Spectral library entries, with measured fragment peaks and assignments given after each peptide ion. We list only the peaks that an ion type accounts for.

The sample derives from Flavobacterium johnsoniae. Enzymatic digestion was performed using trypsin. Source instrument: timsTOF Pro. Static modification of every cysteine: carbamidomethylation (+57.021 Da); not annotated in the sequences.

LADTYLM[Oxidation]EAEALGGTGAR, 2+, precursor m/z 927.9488
303.1760 / 2 = y3; 380.1464 / 2 = internal DTY; 404.2307 / 2 = y4;
518.2666 / 22 = y6; 564.2654 / 11 = b5; 631.3500 / 17 = y7;
677.3436 / 20 = b6; 702.3870 / 14 = y8; 718.8420 / 5 = y14-H2O^2;
813.4212 / 2 = y9-H2O; 824.3844 / 8 = b7; 831.4311 / 16 = y9;
835.8981 / 3 = y16^2; 902.4581 / 7 = y10; 918.9457 / 5 = precursor-H2O^2;
1024.4597 / 7 = b9; 1031.5178 / 8 = y11; 1114.5430 / 2 = y12-CH4SO;
1153.5238 / 2 = b10; 1178.5447 / 7 = y12; 1291.6234 / 8 = y13;
1854.8936 / 100 = precursor
Estimated confidence: secure, 99%

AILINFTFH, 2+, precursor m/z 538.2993
298.2114 / 7 = b3; 404.1951 / 16 = y3; 533.2500 / 16 = y4-H2O;
551.2627 / 30 = y4; 665.3027 / 100 = y5; 778.3874 / 76 = y6;
873.4620 / 6 = y7-H2O; 891.4664 / 51 = y7
Estimated confidence: secure, 99%

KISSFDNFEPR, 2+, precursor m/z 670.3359
224.1729 / 23 = b2-H2O; 255.1416 / 37 = y2-NH3; 272.1715 / 67 = y2;
312.1919 / 24 = b3-NH3; 645.3053 / 21 = y5-NH3; 661.3208 / 100 = precursor-H2O^2;
777.3532 / 41 = y6; 792.3824 / 18 = b7; 1011.4595 / 60 = y8;
1068.4952 / 17 = b9; 1098.4817 / 48 = y9; 1211.5696 / 42 = y10
Estimated confidence: secure, 99%